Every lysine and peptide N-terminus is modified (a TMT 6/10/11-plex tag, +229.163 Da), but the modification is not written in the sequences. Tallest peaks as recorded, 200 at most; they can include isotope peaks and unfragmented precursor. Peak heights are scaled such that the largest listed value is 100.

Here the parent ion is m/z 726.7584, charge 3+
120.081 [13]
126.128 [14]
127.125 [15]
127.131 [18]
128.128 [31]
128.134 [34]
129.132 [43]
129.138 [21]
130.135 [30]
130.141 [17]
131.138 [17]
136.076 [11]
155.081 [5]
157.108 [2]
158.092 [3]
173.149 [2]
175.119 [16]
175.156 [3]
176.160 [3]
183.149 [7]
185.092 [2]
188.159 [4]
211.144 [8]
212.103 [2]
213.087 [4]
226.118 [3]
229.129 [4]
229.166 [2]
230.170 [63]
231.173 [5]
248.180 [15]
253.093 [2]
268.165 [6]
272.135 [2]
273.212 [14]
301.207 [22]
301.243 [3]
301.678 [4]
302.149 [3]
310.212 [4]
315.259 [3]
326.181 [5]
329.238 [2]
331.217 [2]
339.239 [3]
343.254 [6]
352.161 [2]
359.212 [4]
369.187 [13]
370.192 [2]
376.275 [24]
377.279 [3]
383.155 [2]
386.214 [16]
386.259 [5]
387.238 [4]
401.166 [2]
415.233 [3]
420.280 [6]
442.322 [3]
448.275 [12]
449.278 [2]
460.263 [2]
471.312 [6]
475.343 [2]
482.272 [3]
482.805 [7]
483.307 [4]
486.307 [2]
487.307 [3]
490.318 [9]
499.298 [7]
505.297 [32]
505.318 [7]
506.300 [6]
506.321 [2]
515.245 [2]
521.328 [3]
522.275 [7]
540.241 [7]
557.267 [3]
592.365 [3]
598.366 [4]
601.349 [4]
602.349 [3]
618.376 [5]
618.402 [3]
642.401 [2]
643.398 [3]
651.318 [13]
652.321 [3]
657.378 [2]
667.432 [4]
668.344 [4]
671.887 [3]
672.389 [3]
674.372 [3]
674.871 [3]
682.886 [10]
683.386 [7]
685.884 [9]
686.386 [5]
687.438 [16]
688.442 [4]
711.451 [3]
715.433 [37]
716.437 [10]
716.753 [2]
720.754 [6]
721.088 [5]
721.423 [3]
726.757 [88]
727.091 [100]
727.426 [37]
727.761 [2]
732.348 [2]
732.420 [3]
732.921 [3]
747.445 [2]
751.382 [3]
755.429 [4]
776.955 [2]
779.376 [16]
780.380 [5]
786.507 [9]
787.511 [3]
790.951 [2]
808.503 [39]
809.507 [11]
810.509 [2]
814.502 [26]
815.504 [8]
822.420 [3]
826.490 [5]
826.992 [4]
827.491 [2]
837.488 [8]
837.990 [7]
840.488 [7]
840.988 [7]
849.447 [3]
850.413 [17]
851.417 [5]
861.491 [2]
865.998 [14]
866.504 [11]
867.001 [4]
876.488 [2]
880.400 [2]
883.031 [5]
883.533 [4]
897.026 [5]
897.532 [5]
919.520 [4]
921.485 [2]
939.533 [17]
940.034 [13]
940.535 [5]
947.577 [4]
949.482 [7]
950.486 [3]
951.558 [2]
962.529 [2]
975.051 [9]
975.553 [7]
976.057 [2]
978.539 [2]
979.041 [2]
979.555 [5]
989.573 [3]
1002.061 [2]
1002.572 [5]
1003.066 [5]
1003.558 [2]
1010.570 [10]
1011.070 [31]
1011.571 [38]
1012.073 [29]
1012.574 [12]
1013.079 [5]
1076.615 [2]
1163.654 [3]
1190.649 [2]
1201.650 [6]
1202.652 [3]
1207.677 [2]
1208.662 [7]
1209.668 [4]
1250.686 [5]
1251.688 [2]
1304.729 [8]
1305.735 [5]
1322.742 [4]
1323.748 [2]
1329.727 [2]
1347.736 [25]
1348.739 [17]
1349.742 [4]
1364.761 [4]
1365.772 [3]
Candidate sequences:
1. AFGPLVPSSERPLVLPGGR (99%)
Monoisotopic mass: 2177.2524 Da
Precursor error: +0.5 ppm
Bond coverage: 12 of 18
Source protein: Z band alternatively spliced PDZ-motif protein 67, isoform G (Zasp67, Q9VT49)
Taxon: Drosophila melanogaster
Observed mass: 2177.253 Da
Interpreted peaks: 727.091 [precursor³⁺ iso1] | 726.757 [precursor³⁺] | 230.170 [tag ion] | 129.132 [tag reporter] | 808.503 [y8] | 715.433 [b5] | 727.426 [precursor³⁺ iso2] | 128.134 [tag reporter] | 505.297 [b3] | 128.128 [tag reporter] | 130.135 [tag reporter] | 814.502 [b6] | 1347.736 [y13-NH3] | 301.207 [b1] | 129.138 [tag reporter] | 127.131 [tag reporter] | 131.138 [tag reporter] | 130.141 [tag reporter] | 1348.739 [y13-NH3 iso1] | 939.533 [y18²⁺] | 175.119 [y1] | 386.214 [y4] | 687.438 [a5] | 127.125 [tag reporter] | 273.212 [a1] | 865.998 [y17²⁺] | 126.128 [tag reporter] | 369.187 [y4-NH3] | 120.081 [immonium F] | 940.034 [y18²⁺ iso1] | 448.275 [b2] | 809.507 [y8 iso1] | 866.504 [y17²⁺ iso1] | 716.437 [b5 iso1] | 682.886 [y13²⁺] | 685.884 [b11²⁺] | 786.507 [a6] | 815.504 [b6 iso1] | 211.144 [internal PL] | 837.488 [y16²⁺] | 840.488 [b14²⁺] | 482.805 [y9²⁺] | 183.149 [internal PL-CO] | 683.386 [y13²⁺ iso1] | 837.990 [y16²⁺ iso1] | 840.988 [b14²⁺ iso1] | 499.298 [y5] | 268.165 [internal GPL] | 420.280 [a2] | 506.300 [b3 iso1] | 720.754 [precursor-H2O³⁺] | 940.535 [y18²⁺ iso2] | 1003.066 [b18²⁺ iso1] | 897.532 [b15²⁺ iso1] | 155.081 [internal GP] | 1250.686 [y12-NH3] | 231.173 [tag ion iso1] | 686.386 [b11²⁺ iso1] | 897.026 [b15²⁺] | 1002.572 [b18²⁺] | 721.088 [precursor-H2O³⁺ iso1] | 1349.742 [y13-NH3 iso2] | 1364.761 [y13] | 310.212 [internal PLV] | 483.307 [y9²⁺ iso1] | 867.001 [y17²⁺ iso2] | 598.366 [y6] | 947.577 [y9-NH3] | 688.442 [a5 iso1] | 415.233 [internal FGPL] | 158.092 [y1-NH3] | 557.267 [internal PSSER] | 1163.654 [y11-NH3] | 1365.772 [y13 iso1] | 711.451 [y7] | 674.372 [y13-NH3²⁺] | 787.511 [a6 iso1] | 302.149 [internal FGP] | 674.871 [y13-NH3²⁺ iso1] | 732.921 [y14²⁺ iso1] | 482.272 [y5-NH3] | 732.420 [y14²⁺] | 721.423 [precursor-H2O³⁺ iso2] | 212.103 [internal PGG] | 401.166 [internal PSSE] | 185.092 [internal PS] | 272.135 [y3-NH3] | 1251.688 [y12-NH3 iso1] | 790.951 [b13²⁺] | 370.192 [y4-NH3 iso1] | 810.509 [y8 iso2] | 1076.615 [y10-NH3] | 157.108 [y1-H2O] | 449.278 [b2 iso1] | 727.761 [precursor³⁺ iso3]

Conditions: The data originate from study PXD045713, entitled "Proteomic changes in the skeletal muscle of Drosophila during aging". Material from Drosophila melanogaster was analysed. The sample: run type: fraction series; strain: w1118; material: thorax (skeletal muscle), male; mixed conditions: age 1 week and 8 weeks; fraction: 8. enzyme=trypsin. The peptide ions were fragmented by HCD; the mass spectrometer was Orbitrap Fusion.